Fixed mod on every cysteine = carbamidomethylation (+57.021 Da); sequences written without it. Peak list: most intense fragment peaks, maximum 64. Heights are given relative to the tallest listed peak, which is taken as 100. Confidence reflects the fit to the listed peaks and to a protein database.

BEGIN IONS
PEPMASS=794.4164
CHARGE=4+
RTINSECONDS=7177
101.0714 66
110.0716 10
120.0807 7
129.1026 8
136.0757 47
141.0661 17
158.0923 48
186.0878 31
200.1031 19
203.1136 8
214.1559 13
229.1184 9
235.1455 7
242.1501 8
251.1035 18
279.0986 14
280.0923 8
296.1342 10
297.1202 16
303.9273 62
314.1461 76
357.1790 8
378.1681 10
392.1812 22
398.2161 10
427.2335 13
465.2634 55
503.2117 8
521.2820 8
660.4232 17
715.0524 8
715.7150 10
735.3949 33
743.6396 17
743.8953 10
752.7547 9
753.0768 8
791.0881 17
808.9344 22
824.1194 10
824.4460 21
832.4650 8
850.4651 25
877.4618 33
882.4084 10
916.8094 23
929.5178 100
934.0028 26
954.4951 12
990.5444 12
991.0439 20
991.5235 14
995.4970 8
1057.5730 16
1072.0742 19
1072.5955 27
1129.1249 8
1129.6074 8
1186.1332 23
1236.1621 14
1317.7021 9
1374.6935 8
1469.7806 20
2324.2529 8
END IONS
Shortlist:
  NAQLDYVDLYIIHFPMALQPGDKLFPR: confident
Modified residues: none
Molecular formula: C149H224N36O39S
Calculated monoisotopic mass: 3173.6372 Da
Precursor mass error: -0.2 ppm
Share of listed intensity explained: 74%
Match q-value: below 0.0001
Species: Mus musculus
Precursor neutral mass: 3173.636 Da
Stretches of unproven order: N1-A2, D5-Y6, P15-L18, G21-D22, K23-R27
Peak assignments: {"y8": 929.52, "b3": 314.15, "immonium Q": 101.07, "y8^2+": 465.26, "a2": 158.09, "immonium Y": 136.08, "y15^2+": 877.46, "y13^2+": 735.39, "b2": 186.09, "y16^2+": 934.00, "y20^2+": 1186.13, "y23^3+": 916.81, "y14^2+": 808.93, "int LDY": 392.18, "y17^2+ 13C": 991.04, "y13": 1469.78, "y18^2+": 1072.07, "int AQ": 200.10, "int DY-CO": 251.10, "y20^3+": 791.09, "y5": 660.42, "b3-NH3": 297.12, "y9": 1057.57, "int DY": 279.10, "b4": 427.23, "int QL-CO": 214.16, "y17^2+": 990.54, "y24^3+": 954.50, "y21^3+": 824.12, "int IHF": 398.22, "immonium H": 110.07, "int DYV": 378.17, "b3-H2O": 296.13, "int LD": 229.12, "y19^3+": 752.75, "y7": 832.47, "y23^2+": 1374.69, "int QL": 242.15, "y18^3+": 715.05, "immonium F": 120.08}

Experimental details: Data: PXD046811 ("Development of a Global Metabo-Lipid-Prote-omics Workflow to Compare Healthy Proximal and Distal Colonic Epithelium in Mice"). The sample was sourced from Mus musculus. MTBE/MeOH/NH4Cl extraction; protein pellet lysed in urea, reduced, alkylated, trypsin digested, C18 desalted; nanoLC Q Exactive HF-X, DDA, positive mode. Peptides were produced with trypsin as the protease. The measurements used Q Exactive HF-X as the mass spectrometer and HCD for fragmentation.